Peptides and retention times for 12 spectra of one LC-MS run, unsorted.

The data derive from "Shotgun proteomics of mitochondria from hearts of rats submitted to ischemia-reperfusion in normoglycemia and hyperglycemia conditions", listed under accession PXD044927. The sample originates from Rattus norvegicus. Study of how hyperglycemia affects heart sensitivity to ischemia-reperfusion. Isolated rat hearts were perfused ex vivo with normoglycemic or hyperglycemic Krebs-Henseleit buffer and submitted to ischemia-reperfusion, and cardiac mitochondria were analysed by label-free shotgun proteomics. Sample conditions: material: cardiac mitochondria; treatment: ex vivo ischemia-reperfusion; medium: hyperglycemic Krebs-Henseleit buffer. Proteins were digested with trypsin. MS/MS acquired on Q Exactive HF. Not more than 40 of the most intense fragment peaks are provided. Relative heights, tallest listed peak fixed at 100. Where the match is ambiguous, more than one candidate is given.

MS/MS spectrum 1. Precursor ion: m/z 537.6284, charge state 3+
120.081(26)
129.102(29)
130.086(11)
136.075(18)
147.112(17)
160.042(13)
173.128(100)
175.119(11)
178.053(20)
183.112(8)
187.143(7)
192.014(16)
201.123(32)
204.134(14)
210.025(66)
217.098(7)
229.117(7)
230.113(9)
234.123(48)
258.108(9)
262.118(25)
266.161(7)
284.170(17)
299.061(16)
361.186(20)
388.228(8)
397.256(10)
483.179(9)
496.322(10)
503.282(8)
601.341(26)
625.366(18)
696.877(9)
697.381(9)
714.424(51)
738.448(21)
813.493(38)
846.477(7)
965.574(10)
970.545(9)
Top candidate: SIQESTGGIIEVLHK
Confidence in the match: secure
Ion assignments:
120.081(26) <?>
129.102(29) <y1-H2O>
130.086(11) <y1-NH3>
136.075(18) <?>
147.112(17) <y1>
160.042(13) <?>
173.128(100) <a2>
175.119(11) <?>
178.053(20) <?>
183.112(8) <b2-H2O>
187.143(7) <?>
192.014(16) <?>
201.123(32) <b2>
204.134(14) <?>
210.025(66) <?>
217.098(7) <?>
229.117(7) <?>
230.113(9) <?>
234.123(48) <?>
258.108(9) <?>
262.118(25) <?>
266.161(7) <y2-H2O>
284.170(17) <y2>
299.061(16) <?>
361.186(20) <?>
388.228(8) <?>
397.256(10) <y3>
483.179(9) <?>
496.322(10) <y4>
503.282(8) <?>
601.341(26) <?>
625.366(18) <y5>
696.877(9) <y13-H2O 2+>
697.381(9) <y13-H2O 2+ isotope>
714.424(51) <?>
738.448(21) <y6>
813.493(38) <?>
846.477(7) <?>
965.574(10) <y9>
970.545(9) <?>
RT: 52.7 min

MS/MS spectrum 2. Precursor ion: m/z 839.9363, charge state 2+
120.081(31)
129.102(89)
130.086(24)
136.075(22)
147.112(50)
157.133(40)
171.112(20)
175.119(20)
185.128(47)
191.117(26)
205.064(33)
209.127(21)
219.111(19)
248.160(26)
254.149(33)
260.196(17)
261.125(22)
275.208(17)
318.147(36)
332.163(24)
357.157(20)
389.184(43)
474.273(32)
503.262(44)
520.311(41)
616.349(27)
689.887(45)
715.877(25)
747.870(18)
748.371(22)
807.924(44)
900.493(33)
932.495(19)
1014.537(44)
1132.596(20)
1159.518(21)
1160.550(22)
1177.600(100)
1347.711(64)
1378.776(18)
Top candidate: ALM[Oxidation]GLYNGQVLC[Nethylmaleimide]KK
Confidence in the match: secure
Ion assignments:
120.081(31) <?>
129.102(89) <y1-H2O>
130.086(24) <y1-NH3>
136.075(22) <imm Y>
147.112(50) <y1>
157.133(40) <a2>
171.112(20) <int. GL>
175.119(20) <?>
185.128(47) <b2>
191.117(26) <?>
205.064(33) <int. M[Oxidation]G>
209.127(21) <?>
219.111(19) <?>
248.160(26) <?>
254.149(33) <?>
260.196(17) <?>
261.125(22) <int. LM[Oxidation]>
275.208(17) <y2>
318.147(36) <int. LM[Oxidation]G>
332.163(24) <b3>
357.157(20) <int. C[Nethylmaleimide]K>
389.184(43) <b4>
474.273(32) <?>
503.262(44) <y3>
520.311(41) <?>
616.349(27) <y4>
689.887(45) <?>
715.877(25) <y12-CH4SO 2+>
747.870(18) <y12 2+>
748.371(22) <y12 2+ isotope>
807.924(44) <?>
900.493(33) <y7>
932.495(19) <?>
1014.537(44) <y8>
1132.596(20) <?>
1159.518(21) <?>
1160.550(22) <?>
1177.600(100) <y9>
1347.711(64) <y11>
1378.776(18) <?>
RT: 49.1 min

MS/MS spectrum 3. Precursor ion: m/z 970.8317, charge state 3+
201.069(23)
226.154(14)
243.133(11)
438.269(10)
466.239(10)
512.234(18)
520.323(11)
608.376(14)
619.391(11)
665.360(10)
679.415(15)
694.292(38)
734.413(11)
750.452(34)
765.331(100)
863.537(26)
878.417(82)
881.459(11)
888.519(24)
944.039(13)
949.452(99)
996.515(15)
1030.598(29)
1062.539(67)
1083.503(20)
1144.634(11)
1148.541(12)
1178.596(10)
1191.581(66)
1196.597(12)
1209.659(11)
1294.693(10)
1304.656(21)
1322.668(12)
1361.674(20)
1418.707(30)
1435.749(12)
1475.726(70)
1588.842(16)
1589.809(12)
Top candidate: SPKPVVAAISGSC[Nethylmaleimide]LGGGLELAIAC[Nethylmaleimide]QYR
Confidence in the match: secure
Ion assignments:
201.069(23) <?>
226.154(14) <int. PK>
243.133(11) <int. LE>
438.269(10) <int. PVVAA>
466.239(10) <y3>
512.234(18) <?>
520.323(11) <?>
608.376(14) <b6>
619.391(11) <?>
665.360(10) <?>
679.415(15) <b7>
694.292(38) <y4>
734.413(11) <?>
750.452(34) <b8>
765.331(100) <y5>
863.537(26) <b9>
878.417(82) <y6>
881.459(11) <?>
888.519(24) <?>
944.039(13) <?>
949.452(99) <y7>
996.515(15) <?>
1030.598(29) <?>
1062.539(67) <y8>
1083.503(20) <?>
1144.634(11) <?>
1148.541(12) <?>
1178.596(10) <?>
1191.581(66) <y9>
1196.597(12) <?>
1209.659(11) <?>
1294.693(10) <?>
1304.656(21) <y10>
1322.668(12) <b13>
1361.674(20) <y11>
1418.707(30) <y12>
1435.749(12) <b14>
1475.726(70) <y13>
1588.842(16) <?>
1589.809(12) <b17-NH3>
RT: 82.6 min

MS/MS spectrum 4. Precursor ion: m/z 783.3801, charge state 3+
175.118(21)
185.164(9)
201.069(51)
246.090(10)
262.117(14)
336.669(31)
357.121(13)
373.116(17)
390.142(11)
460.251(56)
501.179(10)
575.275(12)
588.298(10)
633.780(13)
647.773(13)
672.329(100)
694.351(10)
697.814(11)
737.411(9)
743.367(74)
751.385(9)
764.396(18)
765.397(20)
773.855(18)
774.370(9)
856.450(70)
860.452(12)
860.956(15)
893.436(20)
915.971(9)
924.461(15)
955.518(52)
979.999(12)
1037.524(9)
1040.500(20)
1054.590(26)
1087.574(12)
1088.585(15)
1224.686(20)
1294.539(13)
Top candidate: SGC[Nethylmaleimide]QQAASEHGLVVIAPDTSPR
Confidence in the match: secure
Ion assignments:
175.118(21) <y1>
185.164(9) <?>
201.069(51) <?>
246.090(10) <?>
262.117(14) <?>
336.669(31) <y6 2+>
357.121(13) <int. C[Nethylmaleimide]Q>
373.116(17) <b3>
390.142(11) <?>
460.251(56) <y4>
501.179(10) <b4>
575.275(12) <y5>
588.298(10) <?>
633.780(13) <?>
647.773(13) <b12 2+>
672.329(100) <y6>
694.351(10) <?>
697.814(11) <?>
737.411(9) <?>
743.367(74) <y7>
751.385(9) <?>
764.396(18) <?>
765.397(20) <?>
773.855(18) <?>
774.370(9) <?>
856.450(70) <y8>
860.452(12) <y17 2+>
860.956(15) <y17 2+ isotope>
893.436(20) <?>
915.971(9) <y18-NH3 2+>
924.461(15) <?>
955.518(52) <y9>
979.999(12) <y19-NH3 2+>
1037.524(9) <?>
1040.500(20) <?>
1054.590(26) <y10>
1087.574(12) <?>
1088.585(15) <?>
1224.686(20) <y12>
1294.539(13) <b12>
RT: 48.8 min

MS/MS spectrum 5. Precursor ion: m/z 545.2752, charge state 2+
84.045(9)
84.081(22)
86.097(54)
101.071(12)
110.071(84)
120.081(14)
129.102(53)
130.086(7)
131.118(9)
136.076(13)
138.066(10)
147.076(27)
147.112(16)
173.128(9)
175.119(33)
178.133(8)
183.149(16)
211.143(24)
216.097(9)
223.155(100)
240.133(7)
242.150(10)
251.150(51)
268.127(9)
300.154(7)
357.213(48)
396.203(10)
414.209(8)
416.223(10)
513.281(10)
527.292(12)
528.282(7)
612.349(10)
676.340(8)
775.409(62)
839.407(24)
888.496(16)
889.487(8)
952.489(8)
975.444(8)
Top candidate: HIYLM[Oxidation]PSGR
Confidence in the match: probable
Ion assignments:
84.045(9) <?>
84.081(22) <?>
86.097(54) <imm L/I>
101.071(12) <?>
110.071(84) <imm H>
120.081(14) <?>
129.102(53) <?>
130.086(7) <?>
131.118(9) <?>
136.076(13) <imm Y>
138.066(10) <?>
147.076(27) <?>
147.112(16) <?>
173.128(9) <?>
175.119(33) <y1>
178.133(8) <?>
183.149(16) <?>
211.143(24) <?>
216.097(9) <?>
223.155(100) <a2>
240.133(7) <?>
242.150(10) <?>
251.150(51) <b2>
268.127(9) <?>
300.154(7) <?>
357.213(48) <?>
396.203(10) <b3-H2O>
414.209(8) <b3>
416.223(10) <y4>
513.281(10) <p-CH4SO 2+>
527.292(12) <b4>
528.282(7) <?>
612.349(10) <?>
676.340(8) <y6>
775.409(62) <y7-CH4SO>
839.407(24) <y7>
888.496(16) <y8-CH4SO>
889.487(8) <?>
952.489(8) <y8>
975.444(8) <?>
RT: 18.8 min

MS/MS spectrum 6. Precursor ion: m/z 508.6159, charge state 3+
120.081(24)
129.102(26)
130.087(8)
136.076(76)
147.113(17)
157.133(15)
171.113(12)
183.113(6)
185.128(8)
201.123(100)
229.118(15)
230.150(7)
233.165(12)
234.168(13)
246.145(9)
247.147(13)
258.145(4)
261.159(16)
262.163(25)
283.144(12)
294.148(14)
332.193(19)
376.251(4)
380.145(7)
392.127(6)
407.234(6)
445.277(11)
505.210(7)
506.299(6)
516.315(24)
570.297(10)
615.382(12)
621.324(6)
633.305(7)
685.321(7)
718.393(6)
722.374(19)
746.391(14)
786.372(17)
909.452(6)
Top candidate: KLYC[Nethylmaleimide]IYVAIGQK
Confidence in the match: secure
Ion assignments:
120.081(24) <?>
129.102(26) <y1-H2O>
130.087(8) <y1-NH3>
136.076(76) <imm Y>
147.113(17) <y1>
157.133(15) <?>
171.113(12) <?>
183.113(6) <?>
185.128(8) <?>
201.123(100) <?>
229.118(15) <?>
230.150(7) <?>
233.165(12) <?>
234.168(13) <?>
246.145(9) <?>
247.147(13) <?>
258.145(4) <y2-NH3>
261.159(16) <?>
262.163(25) <?>
283.144(12) <?>
294.148(14) <?>
332.193(19) <y3>
376.251(4) <?>
380.145(7) <?>
392.127(6) <?>
407.234(6) <?>
445.277(11) <y4>
505.210(7) <int. LYC[Nethylmaleimide]>
506.299(6) <?>
516.315(24) <y5>
570.297(10) <?>
615.382(12) <y6>
621.324(6) <?>
633.305(7) <b4>
685.321(7) <?>
718.393(6) <a5>
722.374(19) <?>
746.391(14) <b5>
786.372(17) <?>
909.452(6) <b6>
RT: 59.6 min

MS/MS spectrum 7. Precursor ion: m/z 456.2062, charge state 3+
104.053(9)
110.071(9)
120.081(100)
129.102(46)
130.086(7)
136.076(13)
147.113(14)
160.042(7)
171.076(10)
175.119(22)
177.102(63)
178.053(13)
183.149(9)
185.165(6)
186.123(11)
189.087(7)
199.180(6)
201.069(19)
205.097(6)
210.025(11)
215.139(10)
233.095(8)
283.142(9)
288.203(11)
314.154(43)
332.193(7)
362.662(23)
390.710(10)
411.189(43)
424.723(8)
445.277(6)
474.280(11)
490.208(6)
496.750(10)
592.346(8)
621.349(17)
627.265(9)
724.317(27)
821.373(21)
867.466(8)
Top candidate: GFC[Nethylmaleimide]LPPHC[Nethylmaleimide]SR
Confidence in the match: secure
Ion assignments:
104.053(9) <?>
110.071(9) <imm H>
120.081(100) <imm F>
129.102(46) <?>
130.086(7) <?>
136.076(13) <?>
147.113(14) <?>
160.042(7) <?>
171.076(10) <?>
175.119(22) <y1>
177.102(63) <a2>
178.053(13) <?>
183.149(9) <?>
185.165(6) <?>
186.123(11) <?>
189.087(7) <?>
199.180(6) <?>
201.069(19) <?>
205.097(6) <b2>
210.025(11) <?>
215.139(10) <?>
233.095(8) <?>
283.142(9) <?>
288.203(11) <?>
314.154(43) <?>
332.193(7) <?>
362.662(23) <y5 2+>
390.710(10) <?>
411.189(43) <y6 2+>
424.723(8) <?>
445.277(6) <?>
474.280(11) <?>
490.208(6) <y3>
496.750(10) <?>
592.346(8) <?>
621.349(17) <?>
627.265(9) <y4>
724.317(27) <y5>
821.373(21) <y6>
867.466(8) <?>
Apparently also in the isolation window: TDGKVFQFLNAK (3+), giving y1 (147.113) | y3 (332.193) | y4 (445.277) | y5 (592.346) | y7 (867.466)
RT: 51.0 min

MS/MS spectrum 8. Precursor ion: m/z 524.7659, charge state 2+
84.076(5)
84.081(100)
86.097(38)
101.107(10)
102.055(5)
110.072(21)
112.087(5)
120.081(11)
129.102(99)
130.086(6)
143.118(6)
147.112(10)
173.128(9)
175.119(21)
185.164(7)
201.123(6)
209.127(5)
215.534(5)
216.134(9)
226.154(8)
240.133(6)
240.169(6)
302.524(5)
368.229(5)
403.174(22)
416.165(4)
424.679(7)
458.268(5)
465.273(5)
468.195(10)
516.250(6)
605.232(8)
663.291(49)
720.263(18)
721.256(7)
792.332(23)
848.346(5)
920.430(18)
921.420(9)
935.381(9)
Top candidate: KKEPYC[Nethylmaleimide]R
Confidence in the match: secure
Ion assignments:
84.076(5) <?>
84.081(100) <imm K-NH3>
86.097(38) <?>
101.107(10) <a1>
102.055(5) <imm E>
110.072(21) <?>
112.087(5) <imm R-NH3>
120.081(11) <?>
129.102(99) <?>
130.086(6) <?>
143.118(6) <?>
147.112(10) <?>
173.128(9) <?>
175.119(21) <y1>
185.164(7) <?>
201.123(6) <?>
209.127(5) <?>
215.534(5) <?>
216.134(9) <?>
226.154(8) <?>
240.133(6) <?>
240.169(6) <b2-NH3>
302.524(5) <?>
368.229(5) <b3-H2O>
403.174(22) <y2>
416.165(4) <?>
424.679(7) <?>
458.268(5) <?>
465.273(5) <?>
468.195(10) <?>
516.250(6) <p-NH3 2+>
605.232(8) <?>
663.291(49) <y4>
720.263(18) <?>
721.256(7) <?>
792.332(23) <y5>
848.346(5) <?>
920.430(18) <y6>
921.420(9) <?>
935.381(9) <?>
RT: 7.8 min

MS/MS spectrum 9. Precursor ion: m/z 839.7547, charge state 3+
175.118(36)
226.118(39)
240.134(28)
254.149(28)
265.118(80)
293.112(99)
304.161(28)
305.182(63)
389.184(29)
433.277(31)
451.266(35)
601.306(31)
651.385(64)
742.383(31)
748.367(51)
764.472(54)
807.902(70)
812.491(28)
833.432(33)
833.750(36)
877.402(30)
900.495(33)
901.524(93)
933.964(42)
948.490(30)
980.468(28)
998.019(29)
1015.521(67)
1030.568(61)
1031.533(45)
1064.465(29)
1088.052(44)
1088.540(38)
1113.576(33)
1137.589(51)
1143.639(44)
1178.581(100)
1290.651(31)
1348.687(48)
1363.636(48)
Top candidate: YETEKNNGAGYFLEHLAFKGTK
Confidence in the match: secure
Ion assignments:
175.118(36) <?>
226.118(39) <?>
240.134(28) <?>
254.149(28) <?>
265.118(80) <a2>
293.112(99) <b2>
304.161(28) <?>
305.182(63) <y3>
389.184(29) <?>
433.277(31) <y4>
451.266(35) <y8 2+>
601.306(31) <?>
651.385(64) <y6>
742.383(31) <y20 3+>
748.367(51) <?>
764.472(54) <y7>
807.902(70) <?>
812.491(28) <?>
833.432(33) <?>
833.750(36) <p-H2O 3+>
877.402(30) <b15 2+>
900.495(33) <?>
901.524(93) <y8>
933.964(42) <y17 2+>
948.490(30) <?>
980.468(28) <?>
998.019(29) <y18 2+>
1015.521(67) <?>
1030.568(61) <y9>
1031.533(45) <?>
1064.465(29) <b10>
1088.052(44) <?>
1088.540(38) <?>
1113.576(33) <?>
1137.589(51) <?>
1143.639(44) <y10>
1178.581(100) <?>
1290.651(31) <?>
1348.687(48) <?>
1363.636(48) <?>
RT: 52.8 min

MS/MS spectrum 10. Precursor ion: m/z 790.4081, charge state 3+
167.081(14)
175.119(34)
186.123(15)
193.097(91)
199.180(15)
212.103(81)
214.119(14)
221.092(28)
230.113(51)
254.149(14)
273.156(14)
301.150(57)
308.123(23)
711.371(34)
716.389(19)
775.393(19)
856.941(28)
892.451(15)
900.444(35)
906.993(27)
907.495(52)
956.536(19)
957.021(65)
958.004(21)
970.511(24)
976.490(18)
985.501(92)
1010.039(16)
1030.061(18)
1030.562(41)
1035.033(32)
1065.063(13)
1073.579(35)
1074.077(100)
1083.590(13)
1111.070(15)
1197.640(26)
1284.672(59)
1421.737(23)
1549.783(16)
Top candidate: ASAAVGLSYGAHSNLC[Nethylmaleimide]INQIVR
Confidence in the match: secure
Ion assignments:
167.081(14) <?>
175.119(34) <y1>
186.123(15) <?>
193.097(91) <int. YG-CO>
199.180(15) <?>
212.103(81) <b3-H2O>
214.119(14) <?>
221.092(28) <int. YG>
230.113(51) <b3>
254.149(14) <?>
273.156(14) <a4>
301.150(57) <b4>
308.123(23) <int. SYG>
711.371(34) <y11 2+>
716.389(19) <?>
775.393(19) <y13 2+>
856.941(28) <y14 2+>
892.451(15) <?>
900.444(35) <y15 2+>
906.993(27) <?>
907.495(52) <?>
956.536(19) <?>
957.021(65) <?>
958.004(21) <?>
970.511(24) <y7>
976.490(18) <y17-H2O 2+>
985.501(92) <y17 2+>
1010.039(16) <?>
1030.061(18) <?>
1030.562(41) <?>
1035.033(32) <y18 2+>
1065.063(13) <?>
1073.579(35) <?>
1074.077(100) <?>
1083.590(13) <y8>
1111.070(15) <?>
1197.640(26) <y9>
1284.672(59) <y10>
1421.737(23) <y11>
1549.783(16) <y13>
RT: 65.7 min

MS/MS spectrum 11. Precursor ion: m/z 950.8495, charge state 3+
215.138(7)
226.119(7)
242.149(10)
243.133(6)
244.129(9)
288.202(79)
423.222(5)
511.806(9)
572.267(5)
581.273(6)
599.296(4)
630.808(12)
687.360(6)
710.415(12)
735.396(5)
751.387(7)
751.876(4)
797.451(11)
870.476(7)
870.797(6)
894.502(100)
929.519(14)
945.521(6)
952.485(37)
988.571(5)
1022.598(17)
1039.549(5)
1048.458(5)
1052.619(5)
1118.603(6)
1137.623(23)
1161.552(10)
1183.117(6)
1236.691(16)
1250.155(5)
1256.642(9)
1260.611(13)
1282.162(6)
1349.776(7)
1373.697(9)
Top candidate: IENM[Oxidation]EDKATLVLQIVDKPSPPLDIR
Confidence in the match: secure
Ion assignments:
215.138(7) <a2>
226.119(7) <?>
242.149(10) <int. LQ>
243.133(6) <b2>
244.129(9) <int. DK>
288.202(79) <y2>
423.222(5) <int. PPLD>
511.806(9) <y9 2+>
572.267(5) <b10-H2O 2+>
581.273(6) <b10 2+>
599.296(4) <?>
630.808(12) <b11 2+>
687.360(6) <?>
710.415(12) <y6>
735.396(5) <?>
751.387(7) <b13 2+>
751.876(4) <?>
797.451(11) <y7>
870.476(7) <?>
870.797(6) <?>
894.502(100) <y8>
929.519(14) <p-CH4SO 3+>
945.521(6) <?>
952.485(37) <?>
988.571(5) <?>
1022.598(17) <y9>
1039.549(5) <?>
1048.458(5) <b9>
1052.619(5) <?>
1118.603(6) <?>
1137.623(23) <y10>
1161.552(10) <b10>
1183.117(6) <?>
1236.691(16) <y11>
1250.155(5) <?>
1256.642(9) <?>
1260.611(13) <b11>
1282.162(6) <b23 2+>
1349.776(7) <y12>
1373.697(9) <b12>
RT: 71.4 min

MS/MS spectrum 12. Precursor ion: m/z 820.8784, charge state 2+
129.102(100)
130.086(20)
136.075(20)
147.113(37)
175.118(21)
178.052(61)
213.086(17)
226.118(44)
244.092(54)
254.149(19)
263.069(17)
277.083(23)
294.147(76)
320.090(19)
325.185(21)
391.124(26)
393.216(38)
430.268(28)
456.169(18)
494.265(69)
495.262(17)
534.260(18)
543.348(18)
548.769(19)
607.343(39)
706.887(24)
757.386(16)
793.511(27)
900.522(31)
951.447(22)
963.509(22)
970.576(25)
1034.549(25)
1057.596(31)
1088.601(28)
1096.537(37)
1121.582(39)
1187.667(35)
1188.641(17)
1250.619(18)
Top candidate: AGDM[Oxidation]ESAENILTVM[Oxidation]K
Confidence in the match: secure
Ion assignments:
129.102(100) <y1-H2O>
130.086(20) <y1-NH3>
136.075(20) <?>
147.113(37) <y1>
175.118(21) <?>
178.052(61) <?>
213.086(17) <?>
226.118(44) <?>
244.092(54) <b3>
254.149(19) <?>
263.069(17) <?>
277.083(23) <?>
294.147(76) <y2>
320.090(19) <int. GDM[Oxidation]>
325.185(21) <?>
391.124(26) <b4>
393.216(38) <y3>
430.268(28) <?>
456.169(18) <b5-CH4SO>
494.265(69) <y4>
495.262(17) <?>
534.260(18) <?>
543.348(18) <y5-CH4SO>
548.769(19) <?>
607.343(39) <y5>
706.887(24) <?>
757.386(16) <?>
793.511(27) <?>
900.522(31) <?>
951.447(22) <?>
963.509(22) <y8>
970.576(25) <?>
1034.549(25) <y9>
1057.596(31) <?>
1088.601(28) <?>
1096.537(37) <?>
1121.582(39) <y10>
1187.667(35) <?>
1188.641(17) <?>
1250.619(18) <y11>
RT: 46.6 min